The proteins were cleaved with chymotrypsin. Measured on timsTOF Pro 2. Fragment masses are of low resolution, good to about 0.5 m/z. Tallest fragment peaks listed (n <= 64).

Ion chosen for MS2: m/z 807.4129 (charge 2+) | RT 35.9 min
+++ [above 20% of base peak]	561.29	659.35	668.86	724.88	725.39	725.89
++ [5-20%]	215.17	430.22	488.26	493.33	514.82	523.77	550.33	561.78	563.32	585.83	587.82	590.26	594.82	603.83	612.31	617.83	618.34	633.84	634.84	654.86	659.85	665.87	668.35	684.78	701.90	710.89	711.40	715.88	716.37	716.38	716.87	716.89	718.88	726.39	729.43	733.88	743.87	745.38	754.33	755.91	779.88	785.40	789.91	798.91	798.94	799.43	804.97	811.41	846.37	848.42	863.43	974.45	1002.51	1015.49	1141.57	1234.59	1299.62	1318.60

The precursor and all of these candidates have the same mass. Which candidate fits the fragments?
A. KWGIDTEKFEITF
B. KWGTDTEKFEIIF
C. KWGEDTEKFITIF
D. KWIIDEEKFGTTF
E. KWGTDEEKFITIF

Final answer: E, KWGTDEEKFITIF. b and y ions matched: 4 for A, 5 for B, 10 for C, 4 for D and 12 for E.

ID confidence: 0.99
Fragment annotation: 493.33: y4, 561.29: b9(2+), 617.83: b10(2+), 659.35: b11-H2O(2+), 668.35: b11(2+), 724.88: b12(2+), 846.37: b7, 974.45: b8, 1141.57: y9, 1234.59: b10, 1299.62: y11, 1318.60: b11-NH3